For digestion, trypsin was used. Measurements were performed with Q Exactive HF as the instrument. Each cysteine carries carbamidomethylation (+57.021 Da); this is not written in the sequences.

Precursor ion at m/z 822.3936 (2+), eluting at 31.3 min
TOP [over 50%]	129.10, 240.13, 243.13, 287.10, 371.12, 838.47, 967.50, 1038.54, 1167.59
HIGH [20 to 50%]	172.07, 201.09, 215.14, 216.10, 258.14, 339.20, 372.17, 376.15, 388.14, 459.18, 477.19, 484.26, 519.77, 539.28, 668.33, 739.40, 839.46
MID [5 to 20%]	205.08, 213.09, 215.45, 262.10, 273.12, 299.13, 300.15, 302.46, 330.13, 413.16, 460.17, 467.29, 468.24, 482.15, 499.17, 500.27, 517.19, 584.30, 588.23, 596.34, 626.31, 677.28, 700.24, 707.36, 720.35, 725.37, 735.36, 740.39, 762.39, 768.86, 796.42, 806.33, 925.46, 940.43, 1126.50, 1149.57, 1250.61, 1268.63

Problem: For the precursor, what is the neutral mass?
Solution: Neutral mass: 1642.773 Da; formula: (m/z − 1.00728) × 2.

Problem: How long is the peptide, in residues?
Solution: 16 residues in total.

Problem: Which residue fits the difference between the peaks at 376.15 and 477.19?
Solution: The peaks are 101.04 apart, matching threonine (T) with residue mass 101.05.

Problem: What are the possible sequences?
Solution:
1. IEEKPAAVEAETNGDA 0.99

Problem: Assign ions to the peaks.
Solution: 205.08 y2, 262.10 y3, 376.15 y4, 477.19 y5, 677.28 y7, 243.13 b2, 372.17 b3, 500.27 b4, 739.40 b7, 838.47 b8, 967.50 b9, 484.26 b9++, 1038.54 b10, 519.77 b10++, 1167.59 b11, 584.30 b11++, 1268.63 b12, 720.35 b14++, 459.18 y5-H2O, 460.17 y5-NH3, 588.23 y6-H2O, 1126.50 y12-H2O, 1149.57 b11-H2O, 1250.61 b12-H2O, 626.31 b12-NH3++, 768.86 b15-H2O++, 215.14 a2, 172.07 int NG, 201.09 int EA, 216.10 int TN, 240.13 int PAA, 258.14 int EK, 273.12 int TNG, 287.10 int NGD, 300.15 int AVE, 330.13 int EAE, 339.20 int PAAV, 388.14 int TNGD, 468.24 int PAAVE, 539.28 int PAAVEA

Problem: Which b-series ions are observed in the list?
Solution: b2, b3, b4, b7, b8, b9, b10, b11, b12 and b14.